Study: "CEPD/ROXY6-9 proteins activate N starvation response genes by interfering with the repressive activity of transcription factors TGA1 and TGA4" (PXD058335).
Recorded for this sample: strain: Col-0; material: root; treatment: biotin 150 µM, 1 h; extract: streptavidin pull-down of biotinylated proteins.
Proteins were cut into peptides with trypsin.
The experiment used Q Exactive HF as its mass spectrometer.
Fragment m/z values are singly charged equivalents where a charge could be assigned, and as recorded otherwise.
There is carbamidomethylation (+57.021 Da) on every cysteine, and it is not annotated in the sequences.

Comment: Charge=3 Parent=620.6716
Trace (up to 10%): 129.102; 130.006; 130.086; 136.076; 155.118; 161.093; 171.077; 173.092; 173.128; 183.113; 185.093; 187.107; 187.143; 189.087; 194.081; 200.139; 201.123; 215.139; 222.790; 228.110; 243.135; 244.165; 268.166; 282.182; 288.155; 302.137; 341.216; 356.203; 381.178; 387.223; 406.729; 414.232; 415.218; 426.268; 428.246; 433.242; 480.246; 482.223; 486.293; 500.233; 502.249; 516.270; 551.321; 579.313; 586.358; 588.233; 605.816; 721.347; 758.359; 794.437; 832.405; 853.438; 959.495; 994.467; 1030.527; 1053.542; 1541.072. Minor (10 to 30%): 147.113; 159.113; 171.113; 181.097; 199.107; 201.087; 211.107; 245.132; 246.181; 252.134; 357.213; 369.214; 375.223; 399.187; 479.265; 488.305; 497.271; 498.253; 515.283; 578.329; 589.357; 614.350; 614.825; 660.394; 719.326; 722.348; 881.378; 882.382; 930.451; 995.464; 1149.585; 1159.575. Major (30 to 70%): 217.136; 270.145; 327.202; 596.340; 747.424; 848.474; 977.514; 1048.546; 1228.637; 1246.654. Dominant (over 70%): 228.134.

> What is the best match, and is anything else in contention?
VQVSTVPTAETSATIEVK
Confidence in the match: 0.99

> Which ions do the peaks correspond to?
129.102 = y1-H2O; 130.086 = y1-NH3; 147.113 = y1; 159.113 = internal-VS-CO; 161.093 = internal-ST-CO; 171.077 = internal-ST-H2O; 171.113 = internal-PT-CO; 173.092 = internal-TA; 173.128 = internal-TV-CO; 181.097 = internal-PT-H2O; 183.113 = internal-TV-H2O; 187.107 = internal-VS; 187.143 = internal-TI-CO; 189.087 = internal-ST; 199.107 = internal-PT; 200.139 = a2; 201.087 = internal-AE; 201.123 = internal-TV; 211.107 = b2-NH3; 215.139 = internal-TI; 228.134 = b2; 243.135 = internal-IE; 246.181 = y2; 252.134 = internal-PTA-H2O; 270.145 = internal-PTA; 288.155 = internal-VST; 302.137 = internal-TAE; 327.202 = b3; 357.213 = y3-H2O; 369.214 = internal-VPTA; 375.223 = y3; 387.223 = internal-VSTV; 399.187 = internal-PTAE; 414.232 = b4; 415.218 = internal-ATIE; 488.305 = y4; 497.271 = b5-H2O; 498.253 = b5-NH3; 500.233 = internal-PTAET; 515.283 = b5; 516.270 = y10-NH3 2+; 586.358 = a6; 589.357 = y5; 596.340 = b6-H2O; 614.350 = b6; 614.825 = y12-H2O 2+; 660.394 = y6; 747.424 = y7; 794.437 = b8-H2O; 848.474 = y8; 959.495 = y9-H2O; 977.514 = y9; 1048.546 = y10; 1149.585 = y11; 1228.637 = y12-H2O; 1246.654 = y12

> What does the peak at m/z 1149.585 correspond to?
Assignment for m/z 1149.585: y11, i.e. the last 11 residues (TAETSATIEVK), charge 1+.

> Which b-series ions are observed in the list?
b2, b3, b4, b5 and b6.